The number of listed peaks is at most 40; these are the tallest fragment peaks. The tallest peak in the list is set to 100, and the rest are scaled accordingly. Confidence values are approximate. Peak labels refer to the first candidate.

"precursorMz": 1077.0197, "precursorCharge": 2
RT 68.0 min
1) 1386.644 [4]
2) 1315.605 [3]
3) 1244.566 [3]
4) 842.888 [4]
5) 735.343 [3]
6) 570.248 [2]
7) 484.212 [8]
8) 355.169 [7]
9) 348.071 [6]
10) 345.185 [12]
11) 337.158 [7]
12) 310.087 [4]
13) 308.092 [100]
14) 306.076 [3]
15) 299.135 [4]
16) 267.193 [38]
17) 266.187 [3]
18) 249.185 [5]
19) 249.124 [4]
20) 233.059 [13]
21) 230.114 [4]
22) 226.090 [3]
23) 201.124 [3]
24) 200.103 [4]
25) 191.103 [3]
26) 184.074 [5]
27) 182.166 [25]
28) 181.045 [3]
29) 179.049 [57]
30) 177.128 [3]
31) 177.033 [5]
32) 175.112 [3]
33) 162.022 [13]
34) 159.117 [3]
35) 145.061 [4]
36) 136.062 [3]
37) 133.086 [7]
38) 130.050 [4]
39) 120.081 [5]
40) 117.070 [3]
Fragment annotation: 120.081 -> immonium F, 842.888 -> b(18)-H2O^2+, 200.103 -> b(2), 1386.644 -> b(15), 191.103 -> y(2), 735.343 -> b(16)-H2O^2+, 1244.566 -> b(13), 1315.605 -> b(14)
Top hit: AQGQYVHTGSSGAAATQSLFTA 60%

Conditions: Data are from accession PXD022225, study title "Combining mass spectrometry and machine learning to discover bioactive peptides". Organism(s): Mus musculus. The experiment did not involve protease digestion of the sample. Fragmentation mode: HCD.